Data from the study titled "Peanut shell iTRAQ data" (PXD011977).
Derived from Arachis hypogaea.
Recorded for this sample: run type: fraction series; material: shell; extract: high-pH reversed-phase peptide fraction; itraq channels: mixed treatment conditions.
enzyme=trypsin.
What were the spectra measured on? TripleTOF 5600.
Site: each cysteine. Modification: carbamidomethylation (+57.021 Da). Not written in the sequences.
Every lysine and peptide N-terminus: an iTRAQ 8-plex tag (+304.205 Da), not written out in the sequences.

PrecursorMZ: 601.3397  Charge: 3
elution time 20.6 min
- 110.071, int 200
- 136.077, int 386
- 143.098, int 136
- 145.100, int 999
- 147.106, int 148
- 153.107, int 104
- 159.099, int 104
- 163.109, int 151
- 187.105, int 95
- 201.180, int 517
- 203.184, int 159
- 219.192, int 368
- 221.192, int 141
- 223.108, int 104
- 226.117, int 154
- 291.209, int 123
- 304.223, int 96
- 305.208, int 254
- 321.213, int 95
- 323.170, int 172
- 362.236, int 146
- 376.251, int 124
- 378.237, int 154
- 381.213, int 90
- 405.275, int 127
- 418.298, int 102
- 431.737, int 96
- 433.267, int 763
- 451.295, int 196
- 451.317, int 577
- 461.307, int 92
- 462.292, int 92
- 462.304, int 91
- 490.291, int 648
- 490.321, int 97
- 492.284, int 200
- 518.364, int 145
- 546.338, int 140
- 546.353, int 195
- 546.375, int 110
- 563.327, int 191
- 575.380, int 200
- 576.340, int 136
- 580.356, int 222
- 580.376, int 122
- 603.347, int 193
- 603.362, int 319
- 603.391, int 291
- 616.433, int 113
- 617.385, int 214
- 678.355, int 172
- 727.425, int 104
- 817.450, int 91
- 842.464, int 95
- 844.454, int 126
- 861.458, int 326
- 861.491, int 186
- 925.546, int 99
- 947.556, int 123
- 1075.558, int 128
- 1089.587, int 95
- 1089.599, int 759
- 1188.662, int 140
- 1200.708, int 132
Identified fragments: 451.317 [y1], 580.356 [y2], 727.425 [y3], 842.464 [y4], 433.267 [b1], 546.353 [b2], 617.385 [b3], 861.458 [b5], 1075.558 [b7], 563.327 [y2-NH3], 405.275 [a1], 518.364 [a2]
Candidates:
1. QLAEDVDFEK	99%
PTMs: only the fixed ones | Molecular formula: C66[13C]14H128N18[15N]2O26 | Calculated mass: 1800.9719 Da | Error: +14.1 ppm | Share of listed intensity explained: 23% | Backbone bonds with an ion: 8 of 9 | Order taken from the database: E4-D5